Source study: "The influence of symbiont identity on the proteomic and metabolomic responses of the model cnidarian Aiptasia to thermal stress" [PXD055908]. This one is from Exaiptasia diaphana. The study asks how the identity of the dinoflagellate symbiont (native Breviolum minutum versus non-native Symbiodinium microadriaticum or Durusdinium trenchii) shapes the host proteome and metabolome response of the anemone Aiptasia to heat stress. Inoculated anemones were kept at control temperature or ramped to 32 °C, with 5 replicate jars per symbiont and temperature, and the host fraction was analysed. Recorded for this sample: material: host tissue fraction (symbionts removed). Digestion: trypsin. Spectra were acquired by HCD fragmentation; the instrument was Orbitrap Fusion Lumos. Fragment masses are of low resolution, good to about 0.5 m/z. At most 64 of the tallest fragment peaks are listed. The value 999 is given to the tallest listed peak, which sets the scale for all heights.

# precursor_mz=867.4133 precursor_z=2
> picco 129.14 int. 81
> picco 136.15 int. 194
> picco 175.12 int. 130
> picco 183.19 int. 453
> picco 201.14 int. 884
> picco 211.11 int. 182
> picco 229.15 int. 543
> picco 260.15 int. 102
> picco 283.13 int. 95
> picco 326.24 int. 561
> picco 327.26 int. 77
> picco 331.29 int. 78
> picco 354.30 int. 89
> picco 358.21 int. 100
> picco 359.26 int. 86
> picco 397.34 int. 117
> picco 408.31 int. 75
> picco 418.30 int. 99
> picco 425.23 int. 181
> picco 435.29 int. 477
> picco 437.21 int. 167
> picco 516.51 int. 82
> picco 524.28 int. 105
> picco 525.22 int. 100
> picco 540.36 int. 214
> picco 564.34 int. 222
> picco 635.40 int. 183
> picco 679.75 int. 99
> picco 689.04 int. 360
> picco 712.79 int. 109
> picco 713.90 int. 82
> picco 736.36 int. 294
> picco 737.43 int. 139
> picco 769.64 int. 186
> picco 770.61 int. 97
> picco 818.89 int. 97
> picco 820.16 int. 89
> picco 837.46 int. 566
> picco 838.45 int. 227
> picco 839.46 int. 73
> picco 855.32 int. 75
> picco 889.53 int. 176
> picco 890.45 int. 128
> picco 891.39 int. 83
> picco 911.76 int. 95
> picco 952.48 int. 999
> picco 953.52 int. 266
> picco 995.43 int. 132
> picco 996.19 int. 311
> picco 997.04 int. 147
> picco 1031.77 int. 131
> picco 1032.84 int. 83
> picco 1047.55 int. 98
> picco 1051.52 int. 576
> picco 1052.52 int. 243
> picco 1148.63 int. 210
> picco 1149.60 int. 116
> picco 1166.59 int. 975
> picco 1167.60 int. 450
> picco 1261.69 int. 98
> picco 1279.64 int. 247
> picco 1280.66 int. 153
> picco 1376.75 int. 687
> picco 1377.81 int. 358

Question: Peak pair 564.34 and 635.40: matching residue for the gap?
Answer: The observed gap, 71.06, agrees with the residue mass of alanine (A), 71.04.

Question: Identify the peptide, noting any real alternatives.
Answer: DLEPLDVDTTAEPYR
How sure: secure, 99%

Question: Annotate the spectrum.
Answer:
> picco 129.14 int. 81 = unassigned
> picco 136.15 int. 194 = imm Y
> picco 175.12 int. 130 = y1+
> picco 183.19 int. 453 = unassigned
> picco 201.14 int. 884 = a2+
> picco 211.11 int. 182 = b2-H2O+
> picco 229.15 int. 543 = b2+
> picco 260.15 int. 102 = unassigned
> picco 283.13 int. 95 = unassigned
> picco 326.24 int. 561 = unassigned
> picco 327.26 int. 77 = unassigned
> picco 331.29 int. 78 = unassigned
> picco 354.30 int. 89 = unassigned
> picco 358.21 int. 100 = b3+
> picco 359.26 int. 86 = unassigned
> picco 397.34 int. 117 = unassigned
> picco 408.31 int. 75 = unassigned
> picco 418.30 int. 99 = y3-NH3+
> picco 425.23 int. 181 = unassigned
> picco 435.29 int. 477 = y3+
> picco 437.21 int. 167 = b4-H2O+
> picco 516.51 int. 82 = unassigned
> picco 524.28 int. 105 = unassigned
> picco 525.22 int. 100 = unassigned
> picco 540.36 int. 214 = a5+
> picco 564.34 int. 222 = y4+
> picco 635.40 int. 183 = y5+
> picco 679.75 int. 99 = unassigned
> picco 689.04 int. 360 = y12++
> picco 712.79 int. 109 = unassigned
> picco 713.90 int. 82 = unassigned
> picco 736.36 int. 294 = y6+
> picco 737.43 int. 139 = y6+ isotope
> picco 769.64 int. 186 = unassigned
> picco 770.61 int. 97 = unassigned
> picco 818.89 int. 97 = unassigned
> picco 820.16 int. 89 = unassigned
> picco 837.46 int. 566 = y7+
> picco 838.45 int. 227 = y7+ isotope
> picco 839.46 int. 73 = unassigned
> picco 855.32 int. 75 = unassigned
> picco 889.53 int. 176 = unassigned
> picco 890.45 int. 128 = unassigned
> picco 891.39 int. 83 = unassigned
> picco 911.76 int. 95 = unassigned
> picco 952.48 int. 999 = y8+
> picco 953.52 int. 266 = y8+ isotope
> picco 995.43 int. 132 = unassigned
> picco 996.19 int. 311 = unassigned
> picco 997.04 int. 147 = unassigned
> picco 1031.77 int. 131 = unassigned
> picco 1032.84 int. 83 = unassigned
> picco 1047.55 int. 98 = unassigned
> picco 1051.52 int. 576 = y9+
> picco 1052.52 int. 243 = y9+ isotope
> picco 1148.63 int. 210 = unassigned
> picco 1149.60 int. 116 = unassigned
> picco 1166.59 int. 975 = y10+
> picco 1167.60 int. 450 = y10+ isotope
> picco 1261.69 int. 98 = y11-H2O+
> picco 1279.64 int. 247 = y11+
> picco 1280.66 int. 153 = y11+ isotope
> picco 1376.75 int. 687 = y12+
> picco 1377.81 int. 358 = y12+ isotope

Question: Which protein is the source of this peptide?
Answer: F-actin-capping protein subunit alpha (A0A913WUY5), residues 149 to 163.

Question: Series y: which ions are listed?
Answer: y1, y3, y4, y5, y6, y7, y8, y9, y10, y11 and y12.

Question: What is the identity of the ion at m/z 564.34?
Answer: The identity of the m/z 564.34 peak is y4+: the last 4 residues (EPYR), charge 1+.